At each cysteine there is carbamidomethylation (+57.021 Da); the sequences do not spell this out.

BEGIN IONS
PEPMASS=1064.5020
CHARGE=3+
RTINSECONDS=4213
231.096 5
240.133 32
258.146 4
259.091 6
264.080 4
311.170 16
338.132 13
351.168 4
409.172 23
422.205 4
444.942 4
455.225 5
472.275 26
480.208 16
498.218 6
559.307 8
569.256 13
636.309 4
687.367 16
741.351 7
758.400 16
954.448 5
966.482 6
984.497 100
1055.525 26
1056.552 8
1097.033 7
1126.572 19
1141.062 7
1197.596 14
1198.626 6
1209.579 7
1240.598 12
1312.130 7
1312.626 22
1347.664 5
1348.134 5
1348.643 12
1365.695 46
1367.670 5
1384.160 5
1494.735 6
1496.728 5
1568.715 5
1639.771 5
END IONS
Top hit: EEPAAAGSGAASPSAAEKDEPAAAAPEAGASPVEK
Estimated confidence: strong, 90%
Theoretical neutral mass: 3190.4902 Da | Mass error: -1.9 ppm | Share of listed intensity explained: 75% | Bonds covered: 14 of 34 | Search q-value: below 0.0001 | Protein match: Myristoylated alanine-rich C-kinase substrate (MARCKS, A0A1D5Q102) | Protein's organism: Macaca mulatta
What each peak is:
984.50 y10
1365.70 y15
240.13 PAA internal
1055.53 y11
472.28 y4
409.17 b4-H2O
1126.57 y12
758.40 y8
480.21 b5-H2O
311.17 PAAA internal
687.37 y7
1197.60 y13
569.26 b6
338.13 b3-H2O
559.31 y5
1312.13 y29++
1097.03 y23++
498.22 b5
259.09 b2
966.48 y10-H2O
1494.74 y16
231.10 a2
455.23 PAAAGS internal
258.15 y2-H2O

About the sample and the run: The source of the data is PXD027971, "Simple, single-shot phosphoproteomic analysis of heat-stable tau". Species in the dataset: Macaca mulatta and Rattus norvegicus. Experimental condition: material: dorsolateral prefrontal cortex; time: 19.5 years of age; age group: aged, low tau phosphorylation; extract: heat-stable fraction, total lysate (unenriched). Digestion protease: trypsin. Instrument = Q Exactive.